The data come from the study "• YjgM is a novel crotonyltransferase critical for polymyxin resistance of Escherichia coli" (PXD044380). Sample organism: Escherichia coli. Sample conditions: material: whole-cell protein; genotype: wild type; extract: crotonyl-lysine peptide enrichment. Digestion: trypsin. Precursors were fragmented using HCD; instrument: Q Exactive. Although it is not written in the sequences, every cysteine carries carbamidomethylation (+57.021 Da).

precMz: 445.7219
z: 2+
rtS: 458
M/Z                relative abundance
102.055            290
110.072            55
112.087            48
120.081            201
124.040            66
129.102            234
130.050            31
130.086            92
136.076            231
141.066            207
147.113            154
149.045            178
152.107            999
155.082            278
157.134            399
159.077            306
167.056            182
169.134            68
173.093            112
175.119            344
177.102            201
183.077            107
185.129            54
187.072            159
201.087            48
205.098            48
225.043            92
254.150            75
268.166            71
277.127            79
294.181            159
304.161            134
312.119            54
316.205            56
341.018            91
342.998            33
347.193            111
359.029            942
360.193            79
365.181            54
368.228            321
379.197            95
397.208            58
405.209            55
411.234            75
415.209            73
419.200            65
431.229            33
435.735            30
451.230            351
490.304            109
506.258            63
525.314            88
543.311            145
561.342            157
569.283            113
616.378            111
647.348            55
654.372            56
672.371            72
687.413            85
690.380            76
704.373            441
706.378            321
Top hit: GEGK(+68.03)FER (99%)
Precursor error: -0.2 ppm
Share of listed intensity explained: 23%
Backbone bonds with an ion: 5 of 6
Order not fixed by the main ion series: G1-E2
Matched peaks: 102.055 imm E, 112.087 imm R-NH3, 120.081 imm F, 159.077 a_2, 175.119 y_1, 187.072 b_2, 304.161 y_2, 451.230 y_3, 647.348 y_4, 704.373 y_5